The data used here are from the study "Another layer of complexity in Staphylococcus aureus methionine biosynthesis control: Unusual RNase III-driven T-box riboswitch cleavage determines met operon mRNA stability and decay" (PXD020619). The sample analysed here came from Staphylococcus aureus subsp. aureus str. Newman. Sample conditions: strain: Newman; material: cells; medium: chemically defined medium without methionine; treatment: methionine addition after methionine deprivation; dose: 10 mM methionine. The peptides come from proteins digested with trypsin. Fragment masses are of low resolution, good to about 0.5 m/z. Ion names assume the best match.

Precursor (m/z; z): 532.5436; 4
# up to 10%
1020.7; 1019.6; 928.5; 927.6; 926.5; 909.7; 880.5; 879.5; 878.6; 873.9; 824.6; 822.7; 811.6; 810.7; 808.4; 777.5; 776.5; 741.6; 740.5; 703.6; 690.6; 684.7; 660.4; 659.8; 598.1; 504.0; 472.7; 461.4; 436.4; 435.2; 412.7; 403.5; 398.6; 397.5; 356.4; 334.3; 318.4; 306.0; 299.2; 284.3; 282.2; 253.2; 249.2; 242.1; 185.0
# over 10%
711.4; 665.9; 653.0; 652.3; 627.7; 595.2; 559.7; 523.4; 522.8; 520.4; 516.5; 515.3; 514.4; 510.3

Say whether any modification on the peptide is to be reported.
Yes, this peptide has a heavy SILAC label on K3, a heavy SILAC label on K18 and a heavy SILAC label on K19.

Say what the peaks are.
1019.6 (y9), 510.3 (y9²⁺), 559.7 (y10²⁺), 595.2 (y11²⁺), 397.5 (y11³⁺), 652.3 (y12²⁺), 665.9 (y18³⁺), 598.1 (b5), 711.4 (b6), 356.4 (b6²⁺), 824.6 (b7), 412.7 (b7²⁺), 1020.7 (y9 M+1)

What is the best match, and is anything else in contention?
MNK[+8.0142]TDLINAVAEQADLTK[+8.0142]K[+8.0142]
Confidence: 0.99

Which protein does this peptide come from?
DNA-binding protein HU (hup, Q99U17), residues 1 to 19.

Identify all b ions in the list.
b5, b6 and b7.

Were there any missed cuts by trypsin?
None.

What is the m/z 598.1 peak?
That's b5 at m/z 598.1, in other words the first 5 residues (MNKTD), charge 1+.